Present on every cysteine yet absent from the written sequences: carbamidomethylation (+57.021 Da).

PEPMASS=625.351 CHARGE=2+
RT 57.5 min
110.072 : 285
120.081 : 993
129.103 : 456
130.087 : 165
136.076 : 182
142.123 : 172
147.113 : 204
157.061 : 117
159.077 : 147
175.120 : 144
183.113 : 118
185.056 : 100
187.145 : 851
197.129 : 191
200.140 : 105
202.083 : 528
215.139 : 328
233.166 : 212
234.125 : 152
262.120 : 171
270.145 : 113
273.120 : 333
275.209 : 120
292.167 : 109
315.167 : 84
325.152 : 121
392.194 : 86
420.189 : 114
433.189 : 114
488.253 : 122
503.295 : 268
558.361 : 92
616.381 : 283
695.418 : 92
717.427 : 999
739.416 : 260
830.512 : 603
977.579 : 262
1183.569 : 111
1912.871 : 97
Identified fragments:
120.081  immonium F
159.077  b2
175.120  y1
187.145  int LT-CO
197.129  int LT-H2O
215.139  int LT
234.125  int NF-CO
262.120  int NF
273.120  b3
392.194  a4
420.189  b4
503.295  y5
616.381  y6
717.427  y7
830.512  y8
977.579  y9
Suggested sequence: TGNFLTISIGAR [confident]
Bonds covered: 7 of 11 | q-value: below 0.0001 | Neutral mass: 1248.687 Da

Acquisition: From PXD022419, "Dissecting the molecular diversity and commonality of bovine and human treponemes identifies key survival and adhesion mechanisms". Sample conditions: material: cell pellet. The digest was prepared with trypsin. Mass spectrometer: Q Exactive.